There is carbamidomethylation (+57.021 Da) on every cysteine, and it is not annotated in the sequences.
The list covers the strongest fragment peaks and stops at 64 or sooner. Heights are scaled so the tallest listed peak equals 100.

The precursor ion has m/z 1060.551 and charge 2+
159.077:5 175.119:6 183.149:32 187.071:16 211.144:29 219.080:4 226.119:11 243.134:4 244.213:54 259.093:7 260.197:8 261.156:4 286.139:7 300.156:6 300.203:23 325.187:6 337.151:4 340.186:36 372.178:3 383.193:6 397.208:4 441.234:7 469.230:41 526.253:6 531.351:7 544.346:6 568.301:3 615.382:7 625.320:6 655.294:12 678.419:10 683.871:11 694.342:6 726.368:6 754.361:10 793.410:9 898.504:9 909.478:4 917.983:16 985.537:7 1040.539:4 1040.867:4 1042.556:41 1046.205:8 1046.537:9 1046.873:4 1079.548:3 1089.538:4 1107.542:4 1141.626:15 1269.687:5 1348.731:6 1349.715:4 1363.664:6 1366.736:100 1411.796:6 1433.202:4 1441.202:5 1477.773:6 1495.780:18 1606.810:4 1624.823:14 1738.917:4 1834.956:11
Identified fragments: y2 +LK at 260.20; y5 +GTI at 531.35; y6 +F at 678.42; y8 +GY at 898.50; y9 +S at 985.54; y10 +G at 1042.56; y11 +V at 1141.63; y12 +Q at 1269.69; y13 +P at 1366.74; y13^2 at 683.87; y14 +E at 1495.78; y15 +E at 1624.82; y17 +PL at 1834.96; y17^2 at 917.98; b2 +GE at 187.07; b3 +V at 286.14; b4 +P at 383.19; b6 +LE at 625.32; b7 +E at 754.36; y13-H2O at 1348.73; y13-NH3 at 1349.72; y14-H2O at 1477.77; y15-H2O at 1606.81; y17-NH3^2 at 909.48; a2 at 159.08; a7 at 726.37; int PL-CO at 183.15; int PL at 211.14; int PQ at 226.12; int LE at 243.13; int EE at 259.09; int PQV at 325.19; int PLE at 340.19; int LEE at 372.18; int PLEE at 469.23; int PLEEPQ at 694.34
Candidate: GEVPLEEPQVGSGYFGTILK (very strong)
Monoisotopic mass: 2119.0837 Da | Share of listed intensity explained: 71% | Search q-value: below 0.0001 | Organism: Entamoeba histolytica | Order not fixed by the main ion series: G1-E2, G13-Y14, G16-I18, L19-K20

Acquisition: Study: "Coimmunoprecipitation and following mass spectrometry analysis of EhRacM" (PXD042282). The sample under study is from Entamoeba histolytica HM-1:IMSS. Enzymatic digestion was performed using trypsin. Note that the instrument was Orbitrap Fusion Lumos.